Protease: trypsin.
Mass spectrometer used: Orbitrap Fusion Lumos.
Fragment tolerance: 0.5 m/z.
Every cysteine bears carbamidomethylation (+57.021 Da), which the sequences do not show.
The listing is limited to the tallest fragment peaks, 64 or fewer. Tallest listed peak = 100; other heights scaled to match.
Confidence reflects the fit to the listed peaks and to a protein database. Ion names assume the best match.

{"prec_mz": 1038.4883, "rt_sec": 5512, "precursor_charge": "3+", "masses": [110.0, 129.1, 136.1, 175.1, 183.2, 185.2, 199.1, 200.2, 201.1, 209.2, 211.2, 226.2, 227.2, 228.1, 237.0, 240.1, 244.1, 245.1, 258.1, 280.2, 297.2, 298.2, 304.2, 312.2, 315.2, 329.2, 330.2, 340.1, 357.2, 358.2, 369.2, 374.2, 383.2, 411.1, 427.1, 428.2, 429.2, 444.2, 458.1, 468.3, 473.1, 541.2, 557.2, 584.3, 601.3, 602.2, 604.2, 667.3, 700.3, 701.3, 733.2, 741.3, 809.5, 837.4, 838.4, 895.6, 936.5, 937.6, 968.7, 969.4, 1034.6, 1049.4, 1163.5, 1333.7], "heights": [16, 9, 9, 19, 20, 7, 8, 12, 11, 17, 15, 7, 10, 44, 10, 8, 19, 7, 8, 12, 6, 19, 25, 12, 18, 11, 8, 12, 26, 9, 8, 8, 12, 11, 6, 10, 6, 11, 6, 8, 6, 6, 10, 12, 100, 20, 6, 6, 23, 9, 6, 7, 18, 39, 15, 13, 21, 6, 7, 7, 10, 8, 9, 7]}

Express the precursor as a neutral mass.
(m/z − 1.00728) × 3 = 3112.443 Da.

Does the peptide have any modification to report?
Yes, it bears oxidation on M8.

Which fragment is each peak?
{"175.1": "y1", "304.2": "y2", "601.3": "y5", "700.3": "y6", "837.4": "y7", "936.5": "y8", "1049.4": "y9", "1163.5": "y10", "1333.7": "y12", "741.3": "y13^2", "809.5": "y14^2", "895.6": "y16^2", "969.4": "y17^2", "1034.6": "y18^2", "228.1": "b2", "357.2": "b3", "428.2": "b4", "557.2": "b5", "584.3": "y5-NH3", "211.2": "b2-NH3", "340.1": "b3-NH3", "411.1": "b4-NH3", "200.2": "a2", "329.2": "a3", "110.0": "imm(H)", "358.2": "b3 iso1", "602.2": "y5 iso1", "701.3": "y6 iso1", "838.4": "y7 iso1", "937.6": "y8 iso1"}

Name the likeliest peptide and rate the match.
#1 LNEAEQVM(+15.99)DMFGDHFGLNIVHVPAEER	0.90
#2 LNEAEQVMDM(+15.99)FGDHFGLNIVHVPAEER	0.10
The doubt is over which residue is modified.

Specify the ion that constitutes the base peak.
mz=601.3; ion=y5; description=the last 5 residues (PAEER), charge 1+